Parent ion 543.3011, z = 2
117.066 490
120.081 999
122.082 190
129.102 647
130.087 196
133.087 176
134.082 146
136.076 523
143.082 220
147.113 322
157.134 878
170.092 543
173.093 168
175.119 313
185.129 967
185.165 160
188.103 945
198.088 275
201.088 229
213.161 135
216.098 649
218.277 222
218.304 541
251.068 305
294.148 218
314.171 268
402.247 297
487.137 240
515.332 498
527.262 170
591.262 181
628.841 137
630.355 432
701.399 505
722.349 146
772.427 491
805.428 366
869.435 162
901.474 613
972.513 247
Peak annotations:
ion	m/z
y1	175.119
y3	402.247
y4	515.332
y5	630.355
y6	701.399
y7	772.427
y8	901.474
y9	972.513
b2	185.129
b3	314.171
a2	157.134
Match: LAEAADLLNR 99%
Modifications: none; Chemical formula: C46H80N14O16; Theoretical neutral mass: 1084.5877 Da; Error: -0.0 ppm; Share of listed intensity explained: 36%; Cleavages seen: 8 of 9; From protein: TPR and ankyrin repeat-containing protein 1 (TRANK1, O15050); Location: 1905-1914; Protein's organism: Homo sapiens; Observed mass: 1084.588 Da; Order taken from the database: L8-N9

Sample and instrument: Sample from Homo sapiens. Sample conditions: material: induced regulatory CD4+ T cells; treatment: UV crosslinking; extract: oligo-dT RNA interactome capture eluate, RNase treated. Protein digestion was performed with trypsin. Recorded with HCD fragmentation (instrument: Q Exactive HF).